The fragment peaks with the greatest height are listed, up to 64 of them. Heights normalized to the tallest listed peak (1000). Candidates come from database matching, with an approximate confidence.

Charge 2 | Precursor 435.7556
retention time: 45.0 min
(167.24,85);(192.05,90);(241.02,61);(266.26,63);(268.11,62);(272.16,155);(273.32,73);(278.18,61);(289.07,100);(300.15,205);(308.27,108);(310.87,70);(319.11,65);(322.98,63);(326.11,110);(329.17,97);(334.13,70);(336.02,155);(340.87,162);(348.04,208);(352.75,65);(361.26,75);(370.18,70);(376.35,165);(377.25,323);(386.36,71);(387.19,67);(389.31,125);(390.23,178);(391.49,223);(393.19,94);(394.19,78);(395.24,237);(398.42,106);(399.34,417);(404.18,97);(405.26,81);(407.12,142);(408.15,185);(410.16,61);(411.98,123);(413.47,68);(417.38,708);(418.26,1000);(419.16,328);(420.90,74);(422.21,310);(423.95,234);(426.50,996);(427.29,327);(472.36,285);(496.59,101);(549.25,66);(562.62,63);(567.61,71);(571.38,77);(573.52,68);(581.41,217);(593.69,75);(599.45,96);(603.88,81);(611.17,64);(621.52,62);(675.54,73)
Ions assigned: nothing assigned
Possible sequences: unknown
Observed mass: 869.497 Da

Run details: This sample is of Canis lupus familiaris origin. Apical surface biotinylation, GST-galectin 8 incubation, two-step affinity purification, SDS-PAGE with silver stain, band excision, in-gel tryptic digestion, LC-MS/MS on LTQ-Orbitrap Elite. Recorded for this sample: treatment: GST-galectin 8 pull-down; extract: apical biotinylation and two-step affinity purification. Enzyme: trypsin. Instrument: LTQ Orbitrap Elite, CID. MS2 resolution: low (0.5 m/z tolerance).